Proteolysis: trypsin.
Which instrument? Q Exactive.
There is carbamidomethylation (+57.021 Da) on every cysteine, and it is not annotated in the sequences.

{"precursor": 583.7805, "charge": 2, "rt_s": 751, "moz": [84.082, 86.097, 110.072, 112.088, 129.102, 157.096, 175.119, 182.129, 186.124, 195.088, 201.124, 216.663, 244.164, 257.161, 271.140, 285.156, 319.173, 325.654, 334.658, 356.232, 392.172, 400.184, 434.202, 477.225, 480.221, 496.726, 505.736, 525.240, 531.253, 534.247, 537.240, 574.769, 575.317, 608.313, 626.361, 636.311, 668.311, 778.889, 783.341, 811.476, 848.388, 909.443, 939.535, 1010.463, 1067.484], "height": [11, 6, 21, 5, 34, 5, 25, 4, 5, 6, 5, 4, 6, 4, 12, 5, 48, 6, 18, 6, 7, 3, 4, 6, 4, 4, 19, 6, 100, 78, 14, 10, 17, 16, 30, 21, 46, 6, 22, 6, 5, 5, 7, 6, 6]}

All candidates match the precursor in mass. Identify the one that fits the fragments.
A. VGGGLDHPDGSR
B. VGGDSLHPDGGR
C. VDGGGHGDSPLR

The answer is VGGGLDHPDGSR, option A.

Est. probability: 99%
Annotation: {"L/I immonium": 86.097, "H immonium": 110.072, "R-NH3 immonium": 112.088, "a2": 129.102, "b2": 157.096, "y1": 175.119, "a3": 186.124, "b4": 271.140, "int. GGGL": 285.156, "y3": 319.173, "y6-H2O++": 325.654, "y6++": 334.658, "y7++": 392.172, "y4": 434.202, "y9++": 477.225, "b11++": 496.726, "y10++": 505.736, "y11-H2O++": 525.240, "y5": 531.253, "y11++": 534.247, "precursor-H2O++": 574.769, "a7": 608.313, "b7": 636.311, "y6": 668.311, "y7": 783.341, "b9": 848.388, "y10": 1010.463, "y11": 1067.484}